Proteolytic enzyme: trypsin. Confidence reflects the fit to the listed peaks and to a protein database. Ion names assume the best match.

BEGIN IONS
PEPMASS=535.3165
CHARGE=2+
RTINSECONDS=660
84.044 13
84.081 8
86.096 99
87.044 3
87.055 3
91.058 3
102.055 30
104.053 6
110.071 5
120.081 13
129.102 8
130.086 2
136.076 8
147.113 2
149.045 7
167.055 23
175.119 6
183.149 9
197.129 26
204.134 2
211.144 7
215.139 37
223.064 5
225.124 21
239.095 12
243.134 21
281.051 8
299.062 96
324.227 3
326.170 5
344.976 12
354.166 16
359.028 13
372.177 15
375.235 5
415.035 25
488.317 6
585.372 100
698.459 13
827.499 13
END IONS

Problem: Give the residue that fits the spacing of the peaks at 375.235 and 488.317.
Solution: Taking the difference yields 113.082, in agreement with leucine or isoleucine (L/I), residue mass 113.084.

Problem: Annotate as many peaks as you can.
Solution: {"175.12": "y1 +R", "375.24": "y3 +LS", "488.32": "y4 +I", "585.37": "y5 +P", "698.46": "y6 +I", "827.50": "y7 +E", "243.13": "b2 +EL", "372.18": "b3 +E", "225.12": "b2-H2O", "354.17": "b3-H2O", "102.06": "a1", "215.14": "a2", "183.15": "int. IP-CO", "211.14": "int. IP", "324.23": "int. IPI", "84.04": "immonium E-H2O", "86.10": "immonium L/I"}

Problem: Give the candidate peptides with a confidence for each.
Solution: ELEIPILSR
Estimated probability: 0.99

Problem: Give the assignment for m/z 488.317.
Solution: The peak at m/z 488.317 comes from y4, that is, the last 4 residues (ILSR), charge 1+.

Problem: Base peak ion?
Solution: What appears at m/z 585.372 is y5, namely the last 5 residues (PILSR), charge 1+.

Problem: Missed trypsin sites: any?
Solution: Missed sites: 0.